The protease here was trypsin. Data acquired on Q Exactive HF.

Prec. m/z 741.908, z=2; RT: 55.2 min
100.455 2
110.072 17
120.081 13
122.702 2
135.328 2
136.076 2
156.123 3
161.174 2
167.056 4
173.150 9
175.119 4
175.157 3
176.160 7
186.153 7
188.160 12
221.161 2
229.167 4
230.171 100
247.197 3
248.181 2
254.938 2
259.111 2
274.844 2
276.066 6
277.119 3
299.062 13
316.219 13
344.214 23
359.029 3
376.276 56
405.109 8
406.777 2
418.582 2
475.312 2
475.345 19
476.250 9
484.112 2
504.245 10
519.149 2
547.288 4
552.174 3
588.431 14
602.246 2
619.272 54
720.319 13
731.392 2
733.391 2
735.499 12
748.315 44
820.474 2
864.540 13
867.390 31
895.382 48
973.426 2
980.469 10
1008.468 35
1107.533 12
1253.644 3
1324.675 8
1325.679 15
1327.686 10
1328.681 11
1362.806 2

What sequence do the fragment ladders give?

The neutral mass calculated from the precursor m/z 741.908 and charge 2+ is 1481.801 Da.

From a start of water plus a proton (19.018), the y ions read from the C-terminal end:
y1 376.276: +357.258 = K(+229.16)
y2 475.345: +99.069 = V
y3 588.431: +113.086 = L/I
y4 735.499: +147.068 = F
y5 864.540: +129.041 = E
From the last y ion to the intact peptide (MH+): 618.27 = residues left unassigned

The b series is read from the N-terminus and starts from a proton (1.007):
b1 344.214: +343.207 = N with the terminal +229.16
b2 504.245: +160.031 = C(+57.02)
b3 619.272: +115.027 = D
b4 748.315: +129.043 = E
b5 895.382: +147.067 = F
b6 1008.468: +113.086 = L/I
b7 1107.533: +99.065 = V
Between the last b ion and the whole peptide (MH+ - H2O): 357.27 = K(+229.16)

Matched peptide: [+229.1629]-NC[+57.0215]DEFLVK[+229.1629]. Calculated mass: 1481.795 Da. Note that the steps do not separate L from I.

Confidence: 99%
Peak annotations: y(1) (376.28), y(2) (475.35), y(3) (588.43), y(4) (735.50), y(5) (864.54), b(1) (344.21), b(2) (504.25), b(3) (619.27), b(4) (748.32), b(5) (895.38), b(6) (1008.47), b(7) (1107.53), b(3)-NH3 (602.25), a(1) (316.22), a(2) (476.25), a(4) (720.32), a(5) (867.39), a(6) (980.47), parent-NH3++ (733.39), internal C[+57.0215]D (276.07), internal EF (277.12), internal C[+57.0215]DE (405.11), internal C[+57.0215]DEF (552.17), F immonium (120.08), tag ion (230.17)